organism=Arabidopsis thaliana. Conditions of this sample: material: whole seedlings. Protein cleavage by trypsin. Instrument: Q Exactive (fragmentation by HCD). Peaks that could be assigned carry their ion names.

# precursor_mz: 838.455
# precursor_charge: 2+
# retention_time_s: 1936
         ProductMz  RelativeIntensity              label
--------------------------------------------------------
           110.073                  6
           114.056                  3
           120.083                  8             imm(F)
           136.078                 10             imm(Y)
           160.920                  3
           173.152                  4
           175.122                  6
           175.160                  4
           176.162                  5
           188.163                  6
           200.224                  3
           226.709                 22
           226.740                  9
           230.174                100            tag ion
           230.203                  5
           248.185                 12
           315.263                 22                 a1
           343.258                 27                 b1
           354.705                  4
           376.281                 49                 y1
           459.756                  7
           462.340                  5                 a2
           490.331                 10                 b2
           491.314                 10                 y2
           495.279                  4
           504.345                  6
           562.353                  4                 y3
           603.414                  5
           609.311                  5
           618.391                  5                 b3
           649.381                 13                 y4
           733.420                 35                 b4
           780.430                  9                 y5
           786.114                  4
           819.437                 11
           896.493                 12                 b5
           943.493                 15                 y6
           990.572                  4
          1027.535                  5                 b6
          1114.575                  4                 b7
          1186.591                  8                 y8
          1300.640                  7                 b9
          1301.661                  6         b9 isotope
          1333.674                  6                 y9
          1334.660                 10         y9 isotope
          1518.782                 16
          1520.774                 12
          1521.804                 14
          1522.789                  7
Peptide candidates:
* [+229.1629]-LFQDYMSADK[+229.1629] (confident)
Mods: a TMT 6/10/11-plex tag on the N-terminus and a TMT 6/10/11-plex tag on K10
Calculated monoisotopic mass: 1674.8693 Da
Cleavages seen: 9 of 9
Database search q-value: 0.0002
Measured neutral mass: 1674.895 Da